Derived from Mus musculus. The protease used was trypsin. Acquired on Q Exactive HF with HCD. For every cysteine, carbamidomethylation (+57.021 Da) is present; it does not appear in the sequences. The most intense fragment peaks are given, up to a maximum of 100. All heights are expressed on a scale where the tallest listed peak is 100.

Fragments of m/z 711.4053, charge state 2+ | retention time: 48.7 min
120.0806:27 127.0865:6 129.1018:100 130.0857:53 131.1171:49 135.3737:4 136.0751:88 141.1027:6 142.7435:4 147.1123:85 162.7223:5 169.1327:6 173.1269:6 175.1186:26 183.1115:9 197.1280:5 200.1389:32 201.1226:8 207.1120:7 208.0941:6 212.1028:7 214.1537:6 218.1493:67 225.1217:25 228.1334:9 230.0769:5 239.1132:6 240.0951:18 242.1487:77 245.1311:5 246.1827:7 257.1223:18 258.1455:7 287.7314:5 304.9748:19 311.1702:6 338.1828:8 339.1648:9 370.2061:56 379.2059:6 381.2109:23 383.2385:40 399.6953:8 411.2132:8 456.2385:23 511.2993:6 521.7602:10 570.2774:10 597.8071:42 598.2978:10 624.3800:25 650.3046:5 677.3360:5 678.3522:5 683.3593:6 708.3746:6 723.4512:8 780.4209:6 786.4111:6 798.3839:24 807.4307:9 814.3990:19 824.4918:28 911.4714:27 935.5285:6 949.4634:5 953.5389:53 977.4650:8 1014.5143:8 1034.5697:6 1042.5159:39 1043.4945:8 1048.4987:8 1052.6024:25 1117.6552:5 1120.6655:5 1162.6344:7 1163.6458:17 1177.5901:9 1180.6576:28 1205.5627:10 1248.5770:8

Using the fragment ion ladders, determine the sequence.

Precursor: m/z 711.4053; charge: 2+; neutral mass: 1420.796 Da.

y ladder as read from the C-terminus, with water plus a proton (19.018) as the base:
y1 147.1123: +128.0945 = K
y2 246.1827: +99.0704 = V
y3 383.2385: +137.0558 = H
y4 511.2993: +128.0608 = Q
y5 624.3800: +113.0807 = L/I
y6 723.4512: +99.0712 = V
y7 824.4918: +101.0406 = T
y8 953.5389: +129.0471 = E
y9 1052.6024: +99.0635 = V
y10 1180.6576: +128.0552 = Q
Gap between the last y ion and the whole peptide (MH+): 241.15 = a gap that may be L/I + Q (this step gives no order)

Reading from the N-terminal end, the b series starts at a proton (1.007):
b2 242.1487: +241.1414 = a gap that may be L/I + Q (this step gives no order)
b3 370.2061: +128.0574 = Q

Together the steps give <gap 241.1414>QVETVLQHVK, with each open stretch written as its mass. Each L may be isoleucine.

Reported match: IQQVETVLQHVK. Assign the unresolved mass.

IQ weighs 241.143, for the gap of 241.1414.
The peptide's calculated mass is 1420.804 Da.

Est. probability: 0.99
Assignments: 129.10 -> y1-H2O | 147.11 -> y1 | 242.15 -> b2 | 370.21 -> b3 | 953.54 -> y8 | 130.09 -> y1-NH3 | 383.24 -> y3 | 1180.66 -> y10 | 824.49 -> y7 | 225.12 -> b2-NH3 | 624.38 -> y5 | 1052.60 -> y9 | 1163.65 -> y10-NH3 | 723.45 -> y6 | 246.18 -> y2 | 214.15 -> a2 | 511.30 -> y4 | 935.53 -> y8-H2O | 780.42 -> b7-H2O | 379.21 -> int LQH